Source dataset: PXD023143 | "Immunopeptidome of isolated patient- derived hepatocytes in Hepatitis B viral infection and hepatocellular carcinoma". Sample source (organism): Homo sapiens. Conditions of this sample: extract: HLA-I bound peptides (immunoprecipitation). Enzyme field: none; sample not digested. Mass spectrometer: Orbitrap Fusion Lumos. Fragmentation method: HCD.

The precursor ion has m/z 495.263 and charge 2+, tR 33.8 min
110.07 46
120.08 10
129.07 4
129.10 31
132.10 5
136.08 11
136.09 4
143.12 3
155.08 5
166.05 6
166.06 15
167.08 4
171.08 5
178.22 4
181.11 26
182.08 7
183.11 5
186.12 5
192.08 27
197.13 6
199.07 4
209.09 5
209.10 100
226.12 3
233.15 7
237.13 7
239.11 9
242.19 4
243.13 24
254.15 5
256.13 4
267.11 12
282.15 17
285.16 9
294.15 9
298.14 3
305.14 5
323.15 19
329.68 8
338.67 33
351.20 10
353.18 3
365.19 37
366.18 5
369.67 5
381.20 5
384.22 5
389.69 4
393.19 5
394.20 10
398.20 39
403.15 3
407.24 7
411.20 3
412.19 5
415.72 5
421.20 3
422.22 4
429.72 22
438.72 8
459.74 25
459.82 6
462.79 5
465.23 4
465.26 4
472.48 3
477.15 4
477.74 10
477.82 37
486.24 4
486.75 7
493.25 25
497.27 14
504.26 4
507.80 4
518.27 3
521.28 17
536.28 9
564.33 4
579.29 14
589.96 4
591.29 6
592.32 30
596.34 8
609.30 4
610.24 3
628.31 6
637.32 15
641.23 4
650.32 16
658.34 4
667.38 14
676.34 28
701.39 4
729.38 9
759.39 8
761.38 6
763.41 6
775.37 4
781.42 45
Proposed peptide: AHNAVVHEL
Probability: 0.99
Molecular formula: C43H68N14O13; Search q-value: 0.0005; Protein's organism: Homo sapiens; Observed mass: 988.511 Da
Fragment assignments: 132.10 = y1 | 398.20 = y3 | 497.27 = y4 | 596.34 = y5 | 667.38 = y6 | 781.42 = y7 | 459.74 = y8^2 | 209.10 = b2 | 323.15 = b3 | 493.25 = b5 | 592.32 = b6 | 729.38 = b7 | 365.19 = b7^2 | 429.72 = b8^2 | 243.13 = y2-H2O | 763.41 = y7-H2O | 305.14 = b3-H2O | 421.20 = b8-NH3^2 | 181.11 = a2 | 465.26 = a5 | 564.33 = a6 | 701.39 = a7 | 486.75 = parent-NH3^2 | 237.13 = internal VH | 239.11 = internal HE-CO | 267.11 = internal HE | 285.16 = internal NAV | 366.18 = internal VHE | 384.22 = internal NAVV | 422.22 = internal HNAV | 110.07 = immonium H